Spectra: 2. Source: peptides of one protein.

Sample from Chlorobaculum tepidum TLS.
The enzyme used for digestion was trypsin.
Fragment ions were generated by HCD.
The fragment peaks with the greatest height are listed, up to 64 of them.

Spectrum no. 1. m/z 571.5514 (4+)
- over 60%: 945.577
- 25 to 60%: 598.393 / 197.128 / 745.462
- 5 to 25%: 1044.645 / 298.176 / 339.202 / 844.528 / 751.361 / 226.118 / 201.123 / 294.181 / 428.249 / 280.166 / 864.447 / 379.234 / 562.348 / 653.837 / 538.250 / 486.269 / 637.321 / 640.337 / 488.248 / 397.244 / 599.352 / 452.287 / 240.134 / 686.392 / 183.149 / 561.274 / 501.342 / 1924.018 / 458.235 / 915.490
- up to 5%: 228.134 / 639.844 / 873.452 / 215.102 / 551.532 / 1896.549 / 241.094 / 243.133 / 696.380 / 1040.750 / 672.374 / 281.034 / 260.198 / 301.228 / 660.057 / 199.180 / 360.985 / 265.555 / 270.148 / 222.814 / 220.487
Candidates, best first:
- KEVAPDKFDLYLLNVDEFK (confident)
Peak identities: 240.13: b2-H2O, 294.18: y2, 339.20: b3-H2O, 428.25: b4, 538.25: y4, 637.32: y5, 640.34: b6, 653.84: b11²⁺, 751.36: y6, 864.45: y7, 915.49: b8

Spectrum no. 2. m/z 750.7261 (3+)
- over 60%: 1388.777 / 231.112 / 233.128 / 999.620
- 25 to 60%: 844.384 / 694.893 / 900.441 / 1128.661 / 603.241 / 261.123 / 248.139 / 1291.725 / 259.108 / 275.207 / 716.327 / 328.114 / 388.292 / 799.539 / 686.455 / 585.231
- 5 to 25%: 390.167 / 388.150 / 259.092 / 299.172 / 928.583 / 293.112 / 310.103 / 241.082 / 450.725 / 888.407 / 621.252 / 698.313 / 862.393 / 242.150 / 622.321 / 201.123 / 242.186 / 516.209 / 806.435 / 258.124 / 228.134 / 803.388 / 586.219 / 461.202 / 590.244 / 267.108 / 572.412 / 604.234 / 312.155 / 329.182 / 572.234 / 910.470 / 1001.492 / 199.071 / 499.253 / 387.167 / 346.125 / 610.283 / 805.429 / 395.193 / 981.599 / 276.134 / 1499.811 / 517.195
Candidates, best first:
- QFEESIQPYEAELNAIIKK (confident)
Peak identities: 201.12: SI internal, 228.13: LN internal, 233.13: PY-CO internal, 241.08: EE-H2O internal, 242.15: IQ internal, 242.19: IK internal, 248.14: a2, 258.12: b2-H2O, 259.09: EE internal, 259.11: b2-NH3, 261.12: PY internal, 275.21: y2, 276.13: b2, 293.11: YE internal, 299.17: LNA internal, 328.11: EES-H2O internal, 329.18: SIQ internal, 346.13: EES internal, 387.17: b3-H2O, 388.15: b3-NH3, 388.29: y3, 390.17: PYE internal, 461.20: PYEA internal, 516.21: b4-H2O, 517.20: b4-NH3, 572.41: y5, 590.24: PYEAE internal, 603.24: b5-H2O, 621.25: b5, 686.46: y6, 694.89: y12²⁺, 716.33: b6-H2O, 799.54: y7, 844.38: b7-H2O, 862.39: b7, 928.58: y8, 999.62: y9, 1128.66: y10, 1291.73: y11, 1388.78: y12, 1499.81: y13-NH3

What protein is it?
Uncharacterized protein (CT0291, Q8KFN1).

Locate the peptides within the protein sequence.
KEVAPDKFDLYLLNVDEFK (18-36), QFEESIQPYEAELNAIIKK (55-73).

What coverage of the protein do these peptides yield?
38 of the 163 residues, or 23%.